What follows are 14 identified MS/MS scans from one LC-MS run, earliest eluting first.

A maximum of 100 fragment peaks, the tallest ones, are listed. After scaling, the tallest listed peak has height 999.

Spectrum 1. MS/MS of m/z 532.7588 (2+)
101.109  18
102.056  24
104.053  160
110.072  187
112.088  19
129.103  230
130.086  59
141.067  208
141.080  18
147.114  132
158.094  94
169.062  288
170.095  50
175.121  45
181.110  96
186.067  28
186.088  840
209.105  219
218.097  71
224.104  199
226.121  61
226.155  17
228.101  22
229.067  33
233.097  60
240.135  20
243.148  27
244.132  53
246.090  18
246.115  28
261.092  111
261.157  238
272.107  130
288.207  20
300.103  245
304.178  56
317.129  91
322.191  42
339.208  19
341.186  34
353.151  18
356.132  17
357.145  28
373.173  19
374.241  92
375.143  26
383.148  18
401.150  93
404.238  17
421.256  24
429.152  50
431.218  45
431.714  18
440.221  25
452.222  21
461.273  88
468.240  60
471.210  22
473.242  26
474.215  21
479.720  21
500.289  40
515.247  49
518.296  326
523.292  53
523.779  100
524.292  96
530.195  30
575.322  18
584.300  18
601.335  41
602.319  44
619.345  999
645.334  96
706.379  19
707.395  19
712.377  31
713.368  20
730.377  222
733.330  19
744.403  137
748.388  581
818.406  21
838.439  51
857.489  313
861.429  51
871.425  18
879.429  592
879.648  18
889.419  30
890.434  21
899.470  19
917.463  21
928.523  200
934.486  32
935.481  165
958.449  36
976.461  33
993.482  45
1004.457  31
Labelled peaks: y1 +K (147.114), y2 +N (261.157), y3 +L (374.241), y4 +S (461.273), y5 +G (518.296), y6 +T (619.345), y7 +E (748.388), y8 +M (879.429), y8²⁺ (440.221), b2 +AN (186.088), b3 +M (317.129), y1-H2O (129.103), y1-NH3 (130.086), y2-H2O (243.148), y2-NH3 (244.132), y5-H2O (500.289), y6-H2O (601.335), y6-NH3 (602.319), y7-H2O (730.377), y8-H2O²⁺ (431.218), b2-NH3 (169.062), b3-NH3 (300.103), b5-NH3 (530.195), a2 (158.094), internal-NM-CO (218.097), internal-ME-CO (233.097), internal-NM (246.090), internal-ME (261.092), immonium K (101.109), immonium E (102.056), immonium M (104.053)
Best match: ANMETGSLNK (99%)
PTMs: none
Theoretical neutral mass: 1063.4968 Da

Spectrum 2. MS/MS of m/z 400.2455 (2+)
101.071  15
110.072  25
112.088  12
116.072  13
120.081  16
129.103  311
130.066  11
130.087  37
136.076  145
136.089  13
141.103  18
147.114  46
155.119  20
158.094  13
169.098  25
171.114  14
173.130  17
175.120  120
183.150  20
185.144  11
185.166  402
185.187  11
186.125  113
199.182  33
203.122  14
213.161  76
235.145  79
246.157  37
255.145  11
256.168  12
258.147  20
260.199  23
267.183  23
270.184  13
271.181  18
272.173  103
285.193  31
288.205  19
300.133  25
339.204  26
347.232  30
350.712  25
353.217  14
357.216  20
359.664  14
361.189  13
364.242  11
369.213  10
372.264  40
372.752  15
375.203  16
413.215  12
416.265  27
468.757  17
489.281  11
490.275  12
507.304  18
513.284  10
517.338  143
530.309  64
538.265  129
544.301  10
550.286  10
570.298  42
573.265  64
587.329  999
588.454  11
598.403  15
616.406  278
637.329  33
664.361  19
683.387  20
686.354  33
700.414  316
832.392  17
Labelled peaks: y1 +R (175.120), y2 +I (288.205), y3 +Q (416.265), y4 +N (530.309), y5 +G (587.329), y6 +L (700.414), y6²⁺ (350.712), b2 +VL (213.161), b3 +G (270.184), y1-NH3 (158.094), y2-NH3 (271.181), y4-NH3 (513.284), y5-NH3 (570.298), y6-NH3 (683.387), a2 (185.166), internal-LG (171.114), internal-GNQ (300.133), internal-LGNQ (413.215), immonium Q (101.071), immonium R-NH3 (112.088)
Best match: VLGNQIR (99%)
PTMs: none
Theoretical neutral mass: 798.4712 Da

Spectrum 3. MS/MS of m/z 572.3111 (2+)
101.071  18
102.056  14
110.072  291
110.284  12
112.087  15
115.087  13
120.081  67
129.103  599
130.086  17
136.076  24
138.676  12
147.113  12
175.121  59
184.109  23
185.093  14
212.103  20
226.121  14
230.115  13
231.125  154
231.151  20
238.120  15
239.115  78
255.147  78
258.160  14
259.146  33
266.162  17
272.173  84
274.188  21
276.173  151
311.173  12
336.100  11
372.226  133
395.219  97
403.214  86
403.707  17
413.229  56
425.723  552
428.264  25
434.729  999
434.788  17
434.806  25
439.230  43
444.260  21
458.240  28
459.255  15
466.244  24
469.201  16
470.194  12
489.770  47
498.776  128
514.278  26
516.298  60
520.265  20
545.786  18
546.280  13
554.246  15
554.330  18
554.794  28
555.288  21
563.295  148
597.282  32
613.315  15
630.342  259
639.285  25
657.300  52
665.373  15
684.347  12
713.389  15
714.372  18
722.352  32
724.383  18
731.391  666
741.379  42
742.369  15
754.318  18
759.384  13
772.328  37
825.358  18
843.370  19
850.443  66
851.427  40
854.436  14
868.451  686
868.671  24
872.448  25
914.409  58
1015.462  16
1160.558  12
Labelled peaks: y1 +R (175.121), y2 +P (272.173), y3 +M (403.214), y4 +I (516.298), y5 +N (630.342), y6 +T (731.391), y7 +H (868.451), y7²⁺ (434.729), y8²⁺ +K (498.776), b2 +FK (276.173), b3 +H (413.229), b4 +T (514.278), b7 +NIM (872.448), y2-NH3 (255.147), y5-NH3 (613.315), y7-H2O (850.443), y7-NH3 (851.427), y7-H2O²⁺ (425.723), y8-H2O²⁺ (489.770), b2-H2O (258.160), b2-NH3 (259.146), b3-H2O (395.219), b6-NH3 (724.383), b7-H2O (854.436), internal-HT (239.115), internal-KH (266.162), internal-HTNI (466.244), immonium H (110.072), immonium R-NH3 (112.087), immonium F (120.081)
Best match: FKHTNIMPR (99%)
PTMs: none
Theoretical neutral mass: 1142.6019 Da

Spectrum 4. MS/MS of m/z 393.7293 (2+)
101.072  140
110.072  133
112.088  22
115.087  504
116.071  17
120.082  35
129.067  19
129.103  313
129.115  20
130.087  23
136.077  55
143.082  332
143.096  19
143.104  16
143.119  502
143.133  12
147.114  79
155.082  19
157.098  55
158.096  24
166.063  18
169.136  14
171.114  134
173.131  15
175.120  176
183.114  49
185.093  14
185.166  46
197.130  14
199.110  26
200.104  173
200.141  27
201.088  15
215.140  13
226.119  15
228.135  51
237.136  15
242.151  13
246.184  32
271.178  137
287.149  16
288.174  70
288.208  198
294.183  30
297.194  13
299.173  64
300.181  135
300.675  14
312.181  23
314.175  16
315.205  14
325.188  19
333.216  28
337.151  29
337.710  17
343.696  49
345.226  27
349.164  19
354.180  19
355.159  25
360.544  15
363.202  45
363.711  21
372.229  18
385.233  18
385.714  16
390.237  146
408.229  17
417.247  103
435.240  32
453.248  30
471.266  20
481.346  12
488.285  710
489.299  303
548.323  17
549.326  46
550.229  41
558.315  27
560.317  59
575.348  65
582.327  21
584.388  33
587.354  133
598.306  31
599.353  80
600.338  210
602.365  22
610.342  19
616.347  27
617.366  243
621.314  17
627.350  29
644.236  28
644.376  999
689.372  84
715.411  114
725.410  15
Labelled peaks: y1 +R (175.120), y2 +L (288.208), y3 +E (417.247), y4 +A (488.285), y5 +V (587.354), y5²⁺ (294.183), y6 +G (644.376), y7 +A (715.411), b2 +AA (143.082), b3 +G (200.104), b4 +V (299.173), y1-NH3 (158.096), y2-NH3 (271.178), y6-NH3 (627.350), y6-NH3²⁺ (314.175), a2 (115.087), internal-AG-CO (101.072), internal-AG (129.067), internal-GV-CO (129.103), internal-VA-CO (143.119), internal-GV (157.098), internal-VA (171.114), internal-AE (201.088), internal-AGV (228.135), immonium R-NH3 (112.088), immonium R (129.115)
Best match: AAGVAELR (99%)
PTMs: none
Theoretical neutral mass: 785.4396 Da

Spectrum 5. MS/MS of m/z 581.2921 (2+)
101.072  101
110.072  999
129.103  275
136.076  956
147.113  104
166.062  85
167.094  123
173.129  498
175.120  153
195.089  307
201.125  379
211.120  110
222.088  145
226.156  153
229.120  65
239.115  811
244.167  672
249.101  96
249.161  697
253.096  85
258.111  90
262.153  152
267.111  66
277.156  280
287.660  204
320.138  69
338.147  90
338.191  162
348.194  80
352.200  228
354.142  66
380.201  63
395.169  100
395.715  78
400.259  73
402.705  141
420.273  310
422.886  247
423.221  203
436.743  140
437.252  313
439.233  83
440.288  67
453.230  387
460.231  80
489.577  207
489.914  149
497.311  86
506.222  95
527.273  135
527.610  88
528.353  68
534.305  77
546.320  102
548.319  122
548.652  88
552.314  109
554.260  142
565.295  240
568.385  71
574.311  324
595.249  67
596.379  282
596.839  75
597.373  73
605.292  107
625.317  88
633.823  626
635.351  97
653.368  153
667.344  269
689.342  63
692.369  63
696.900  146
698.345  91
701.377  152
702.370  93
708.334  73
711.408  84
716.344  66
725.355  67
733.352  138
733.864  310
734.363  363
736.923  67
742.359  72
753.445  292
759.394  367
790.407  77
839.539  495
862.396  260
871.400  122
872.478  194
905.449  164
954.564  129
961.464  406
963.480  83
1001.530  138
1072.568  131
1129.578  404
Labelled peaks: y1 +R (175.120), y2 +S (262.153), y4 +ED (506.222), y5 +V (605.292), y6 +Q (733.352), y7 +E (862.396), y8 +V (961.464), b2 +TV (201.125), a2 (173.129), immonium Q (101.072)
Best match: TVVEQVEDSR (90%)
PTMs: none
Theoretical neutral mass: 1160.5673 Da
Probable second peptide in the scan: THLSLTHDPTLKGVPK, charge 3, m/z 582.00; its peaks: y1 (147.113), b2 (239.115), y2 (244.167), b3 (352.200), y4 (400.259), b4 (439.233), y5 (528.353), b5 (552.314), b6 (653.368), y8 (839.539), b8 (905.449), y9 (954.564)

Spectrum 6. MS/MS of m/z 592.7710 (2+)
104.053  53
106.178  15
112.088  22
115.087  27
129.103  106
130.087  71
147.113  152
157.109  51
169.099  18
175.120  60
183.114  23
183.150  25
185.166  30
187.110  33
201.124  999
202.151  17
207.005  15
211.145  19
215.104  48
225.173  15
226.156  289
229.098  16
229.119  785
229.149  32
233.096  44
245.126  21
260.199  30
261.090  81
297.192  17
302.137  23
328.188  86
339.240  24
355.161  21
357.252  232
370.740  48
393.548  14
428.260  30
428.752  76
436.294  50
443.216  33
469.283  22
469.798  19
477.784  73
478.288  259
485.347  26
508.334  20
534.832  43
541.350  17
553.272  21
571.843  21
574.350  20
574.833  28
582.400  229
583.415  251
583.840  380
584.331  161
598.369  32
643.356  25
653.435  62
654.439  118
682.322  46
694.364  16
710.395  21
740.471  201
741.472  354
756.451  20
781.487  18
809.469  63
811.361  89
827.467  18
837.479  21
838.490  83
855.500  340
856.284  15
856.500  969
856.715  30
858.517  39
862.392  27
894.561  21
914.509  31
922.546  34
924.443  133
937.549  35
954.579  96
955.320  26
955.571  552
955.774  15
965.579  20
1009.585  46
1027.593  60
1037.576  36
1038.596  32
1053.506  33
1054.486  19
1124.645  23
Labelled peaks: y1 +R (175.120), y4 +NTY (553.272), y5 +E (682.322), y6 +E (811.361), y7 +I (924.443), y8 +E (1053.506), b2 +ME (261.090), y1-H2O (157.109), a2 (233.096), immonium M (104.053), immonium R-NH3 (112.088)
Best match: MEIEENTYR (90%)
PTMs: none
Theoretical neutral mass: 1183.5179 Da
Probable second peptide in the scan: DLVDSAPKPIK, charge 2, m/z 591.84; its peaks: y1 (147.113), b2 (229.119), y2 (260.199), b3 (328.188), y3 (357.252), b4 (443.216), y4 (485.347), y5 (582.400), y6 (653.435), y7 (740.471), y8 (855.500)

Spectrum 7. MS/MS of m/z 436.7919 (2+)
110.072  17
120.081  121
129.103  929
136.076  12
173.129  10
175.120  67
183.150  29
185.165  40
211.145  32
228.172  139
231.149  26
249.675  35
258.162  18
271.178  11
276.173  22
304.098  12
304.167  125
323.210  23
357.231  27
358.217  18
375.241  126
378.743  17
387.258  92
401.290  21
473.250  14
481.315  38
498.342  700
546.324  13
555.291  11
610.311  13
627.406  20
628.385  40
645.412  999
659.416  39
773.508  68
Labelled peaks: y1 +R (175.120), y3 +LI (401.290), y4 +P (498.342), y4²⁺ (249.675), y5 +F (645.412), y5²⁺ (323.210), y6 +K (773.508), y6²⁺ (387.258), b2 +VK (228.172), b3 +F (375.241), y2-NH3 (271.178), y4-NH3 (481.315), y5-NH3 (628.385), y6-NH3²⁺ (378.743), b2-NH3 (211.145), b3-H2O (357.231), b3-NH3 (358.217), internal-KF (276.173), immonium F (120.081)
Best match: VKFPLIR (99%)
PTMs: none
Theoretical neutral mass: 871.5644 Da

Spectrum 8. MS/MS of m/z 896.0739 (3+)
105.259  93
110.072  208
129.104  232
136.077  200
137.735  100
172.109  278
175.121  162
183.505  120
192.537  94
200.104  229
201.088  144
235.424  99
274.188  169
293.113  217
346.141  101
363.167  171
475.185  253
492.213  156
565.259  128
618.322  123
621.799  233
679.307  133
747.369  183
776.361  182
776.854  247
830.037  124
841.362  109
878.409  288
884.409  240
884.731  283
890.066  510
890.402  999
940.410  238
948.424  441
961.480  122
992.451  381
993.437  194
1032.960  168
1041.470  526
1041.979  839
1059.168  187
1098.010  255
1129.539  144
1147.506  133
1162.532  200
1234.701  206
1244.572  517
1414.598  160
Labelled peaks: y1 +R (175.121), y2 +V (274.188), y6 (618.322), y7 +E (747.369), y8 +M (878.409), y9 +N (992.451), y10²⁺ +H (565.259), y11²⁺ +L (621.799), y12²⁺ +D (679.307), y14²⁺ +HG (776.361), y17²⁺ +NTE (948.424), y18²⁺ +W (1041.470), y19²⁺ +L (1098.010), y20²⁺ +E (1162.532), b2 +QA (200.104), b3 +Y (363.167), b4 +E (492.213), y18-NH3²⁺ (1032.960), b3-NH3 (346.141), b4-NH3 (475.185), a2 (172.109), p-H2O³⁺ (890.066), p-NH3³⁺ (890.402), internal-AE (201.088), internal-YE (293.113), immonium H (110.072), immonium Y (136.077), y18²⁺ M+1 (1041.979)
Best match: QAYELWNTEHGDLHNMESGAEVR (99%)
PTMs: none
Theoretical neutral mass: 2685.1878 Da

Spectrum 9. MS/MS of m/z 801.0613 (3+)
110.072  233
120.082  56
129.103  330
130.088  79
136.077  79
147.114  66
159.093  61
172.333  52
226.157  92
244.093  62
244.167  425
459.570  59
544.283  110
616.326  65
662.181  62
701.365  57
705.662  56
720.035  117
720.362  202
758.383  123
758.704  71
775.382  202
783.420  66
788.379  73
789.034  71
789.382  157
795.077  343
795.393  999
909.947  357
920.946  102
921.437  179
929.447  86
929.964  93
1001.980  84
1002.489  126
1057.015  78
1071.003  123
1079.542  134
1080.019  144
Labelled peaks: y1 +K (147.114), y2 +P (244.167), y4 +YH (544.283), y14²⁺ (909.947), y16²⁺ +GK (1002.489), y18²⁺ +GP (1079.542), y18³⁺ (720.035), b2 +QD (244.093), b16²⁺ (929.447), y1-H2O (129.103), y1-NH3 (130.088), y2-H2O (226.157), b16-NH3²⁺ (920.946), b17-H2O²⁺ (1001.980), b18-NH3²⁺ (1071.003), p-NH3³⁺ (795.393), immonium H (110.072), immonium F (120.082), immonium Y (136.077), immonium W (159.093)
Best match: QDGPGKPSRWEEFTIEYHPK (90%)
PTMs: none
Theoretical neutral mass: 2400.1499 Da

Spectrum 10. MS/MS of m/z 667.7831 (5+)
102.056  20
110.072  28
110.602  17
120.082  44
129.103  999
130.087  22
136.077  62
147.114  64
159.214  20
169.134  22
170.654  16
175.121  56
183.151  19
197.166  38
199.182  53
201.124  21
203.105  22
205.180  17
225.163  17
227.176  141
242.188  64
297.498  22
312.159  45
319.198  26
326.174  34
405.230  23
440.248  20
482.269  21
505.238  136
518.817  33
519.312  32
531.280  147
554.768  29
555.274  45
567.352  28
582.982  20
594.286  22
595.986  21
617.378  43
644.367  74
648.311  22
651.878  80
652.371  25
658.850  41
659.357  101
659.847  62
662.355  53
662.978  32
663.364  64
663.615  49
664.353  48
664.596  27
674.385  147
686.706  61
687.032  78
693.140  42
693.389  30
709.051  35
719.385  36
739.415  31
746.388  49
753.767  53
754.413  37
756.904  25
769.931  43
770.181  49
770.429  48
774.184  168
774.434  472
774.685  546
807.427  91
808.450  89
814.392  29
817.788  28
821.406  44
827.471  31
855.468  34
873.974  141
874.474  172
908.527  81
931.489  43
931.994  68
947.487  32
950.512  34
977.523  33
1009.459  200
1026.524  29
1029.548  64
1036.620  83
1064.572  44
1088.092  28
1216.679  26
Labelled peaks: y1 +K (147.114), y3 +TA (319.198), y5 +PD (531.280), y6 +L (644.367), y7 +Y (807.427), y9 +GI (977.523), y10 +S (1064.572), y16²⁺ (873.974), y16³⁺ (582.982), y17²⁺ +D (931.489), y19²⁺ +PV (1029.548), y19³⁺ (686.706), b2 +IK (242.188), b5 +PLD (567.352), y1-H2O (129.103), y1-NH3 (130.087), y2-NH3 (201.124), b2-NH3 (225.163), immonium E (102.056), immonium Y (136.077), y16²⁺ M+1 (874.474), y17²⁺ M+1 (931.994)
Best match: IKPLDDRVLVKPVDPVEKTQSGIYLPDTAK (85%) / something else (15%)
PTMs: none
Theoretical neutral mass: 3333.8548 Da

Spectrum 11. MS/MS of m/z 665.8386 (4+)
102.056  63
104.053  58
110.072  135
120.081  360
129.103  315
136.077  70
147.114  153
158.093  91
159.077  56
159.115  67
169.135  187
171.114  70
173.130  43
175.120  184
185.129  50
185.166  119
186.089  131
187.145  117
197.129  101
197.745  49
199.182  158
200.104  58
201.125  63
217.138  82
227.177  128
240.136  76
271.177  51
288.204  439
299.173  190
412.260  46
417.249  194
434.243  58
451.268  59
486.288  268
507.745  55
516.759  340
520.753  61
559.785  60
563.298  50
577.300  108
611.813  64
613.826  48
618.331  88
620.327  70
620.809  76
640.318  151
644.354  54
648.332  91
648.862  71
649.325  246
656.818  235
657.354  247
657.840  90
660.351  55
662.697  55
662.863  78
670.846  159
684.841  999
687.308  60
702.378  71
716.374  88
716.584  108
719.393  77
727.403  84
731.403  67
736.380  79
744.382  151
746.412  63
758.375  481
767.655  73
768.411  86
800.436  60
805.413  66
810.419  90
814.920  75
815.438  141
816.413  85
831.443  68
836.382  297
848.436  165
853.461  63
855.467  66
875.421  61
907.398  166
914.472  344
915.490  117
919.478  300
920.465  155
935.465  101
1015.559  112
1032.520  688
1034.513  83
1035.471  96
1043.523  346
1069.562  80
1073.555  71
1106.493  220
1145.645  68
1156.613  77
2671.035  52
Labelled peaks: y1 +K (147.114), y4 +GMV (434.243), y8 (836.382), y9 +V (935.465), y10 +P (1032.520), y10²⁺ (516.759), b12²⁺ (520.753), b13²⁺ +L (577.300), b14²⁺ +S (620.809), b15²⁺ +G (649.325), b16²⁺ +A (684.841), b17²⁺ +F (758.375), b18²⁺ +I (814.920), y1-H2O (129.103), y10-H2O²⁺ (507.745), b14-H2O²⁺ (611.813), b15-H2O²⁺ (640.318), internal-GGA (186.089), immonium E (102.056), immonium M (104.053), immonium H (110.072), immonium F (120.081)
Best match: KGGAMASSHVGGLSGAFIPVSEDAGMVK (90%)
PTMs: none
Theoretical neutral mass: 2659.3098 Da

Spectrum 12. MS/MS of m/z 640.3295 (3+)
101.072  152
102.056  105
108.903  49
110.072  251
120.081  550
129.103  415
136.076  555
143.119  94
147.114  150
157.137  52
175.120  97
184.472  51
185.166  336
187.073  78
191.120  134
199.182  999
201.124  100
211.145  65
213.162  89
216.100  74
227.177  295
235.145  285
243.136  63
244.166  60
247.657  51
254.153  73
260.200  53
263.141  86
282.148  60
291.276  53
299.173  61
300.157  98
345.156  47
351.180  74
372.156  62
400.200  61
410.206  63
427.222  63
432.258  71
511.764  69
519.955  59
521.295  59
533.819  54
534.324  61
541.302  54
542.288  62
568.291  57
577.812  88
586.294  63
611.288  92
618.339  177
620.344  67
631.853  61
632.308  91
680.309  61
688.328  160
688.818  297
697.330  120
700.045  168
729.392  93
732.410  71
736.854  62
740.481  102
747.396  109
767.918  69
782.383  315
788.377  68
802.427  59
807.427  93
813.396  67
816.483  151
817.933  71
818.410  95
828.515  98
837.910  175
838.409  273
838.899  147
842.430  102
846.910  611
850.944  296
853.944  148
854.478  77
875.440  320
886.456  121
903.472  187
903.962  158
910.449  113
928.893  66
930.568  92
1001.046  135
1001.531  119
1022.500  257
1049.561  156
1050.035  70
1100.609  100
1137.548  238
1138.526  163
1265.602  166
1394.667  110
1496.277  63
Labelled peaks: y3 +RKE (432.258), y4 +W (618.339), y6 +AE (818.410), y7 +G (875.440), y8 +F (1022.500), y8²⁺ (511.764), y9 +D (1137.548), y10 +Q (1265.602), y11²⁺ +Q (697.330), y13²⁺ +GI (782.383), y14²⁺ +E (846.910), b2 +II (227.177), b15²⁺ (886.456), y11-H2O²⁺ (688.328), y11-NH3²⁺ (688.818), y14-H2O²⁺ (837.910), b14-H2O²⁺ (813.396), a2 (199.182), internal-IEG-H2O (282.148), internal-GIQ (299.173), internal-IEG (300.157), internal-QQD (372.156), immonium Q (101.072), immonium E (102.056), immonium F (120.081), y14-H2O²⁺ M+1 (838.409)
Best match: IIEGIQQDFGAEWRKE (99%)
PTMs: none
Theoretical neutral mass: 1917.9585 Da

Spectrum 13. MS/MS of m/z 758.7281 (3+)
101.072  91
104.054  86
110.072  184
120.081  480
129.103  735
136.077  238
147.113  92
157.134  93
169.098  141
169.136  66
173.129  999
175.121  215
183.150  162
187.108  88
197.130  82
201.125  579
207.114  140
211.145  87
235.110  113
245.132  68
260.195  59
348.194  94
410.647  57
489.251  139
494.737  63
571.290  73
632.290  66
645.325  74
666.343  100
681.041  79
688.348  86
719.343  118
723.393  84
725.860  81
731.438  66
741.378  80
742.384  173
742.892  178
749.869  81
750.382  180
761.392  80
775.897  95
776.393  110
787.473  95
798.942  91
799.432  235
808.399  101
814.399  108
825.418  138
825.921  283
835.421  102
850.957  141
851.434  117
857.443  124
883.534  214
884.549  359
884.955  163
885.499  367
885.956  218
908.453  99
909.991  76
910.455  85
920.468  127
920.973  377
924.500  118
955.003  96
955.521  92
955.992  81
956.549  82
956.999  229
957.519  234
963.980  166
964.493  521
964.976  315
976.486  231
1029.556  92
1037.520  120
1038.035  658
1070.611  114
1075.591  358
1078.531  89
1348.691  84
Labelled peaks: y1 +K (147.113), y2 +L (260.195), y9 (1075.591), y13²⁺ (742.384), y14²⁺ +L (798.942), y16²⁺ +GD (884.955), y17²⁺ +A (920.468), y18²⁺ +S (963.980), y19²⁺ +F (1037.520), b2 +TV (201.125), b3 +F (348.194), y1-H2O (129.103), y20-NH3²⁺ (1078.531), a2 (173.129), immonium H (110.072), immonium F (120.081), y13²⁺ M+1 (742.892)
Best match: TVFSAGDLGDVHPNSVRFDLK (90%)
PTMs: none
Theoretical neutral mass: 2273.1440 Da

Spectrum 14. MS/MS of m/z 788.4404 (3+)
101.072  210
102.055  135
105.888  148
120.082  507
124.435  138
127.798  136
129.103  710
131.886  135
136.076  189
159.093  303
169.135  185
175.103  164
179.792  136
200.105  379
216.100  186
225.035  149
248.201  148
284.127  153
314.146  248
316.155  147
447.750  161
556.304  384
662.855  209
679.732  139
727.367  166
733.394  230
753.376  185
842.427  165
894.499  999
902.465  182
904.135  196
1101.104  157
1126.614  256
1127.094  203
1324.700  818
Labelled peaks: y4 (556.304), y7 +PQL (894.499), y7²⁺ (447.750), y10 +PFW (1324.700), y10²⁺ (662.855), b2 +AQ (200.105), b3 +N (314.146), immonium Q (101.072), immonium F (120.082), immonium W (159.093)
Best match: AQNLALSLDIPFWPQLPHFR (90%)
PTMs: none
Theoretical neutral mass: 2362.2586 Da

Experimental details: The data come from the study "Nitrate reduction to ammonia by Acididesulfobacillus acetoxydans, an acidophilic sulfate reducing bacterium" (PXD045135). Organism: Acididesulfobacillus acetoxydans. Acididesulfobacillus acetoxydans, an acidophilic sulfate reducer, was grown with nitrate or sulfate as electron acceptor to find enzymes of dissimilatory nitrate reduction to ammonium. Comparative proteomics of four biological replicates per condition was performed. The sample: strain: DSM 29876; material: cells; medium: anoxic basal medium with glycerol and yeast extract; time: mid-exponential phase; treatment: nitrate as electron acceptor (20 mM nitrate). Digest: trypsin. Note that the data were acquired on Orbitrap Exploris 480 with HCD fragmentation.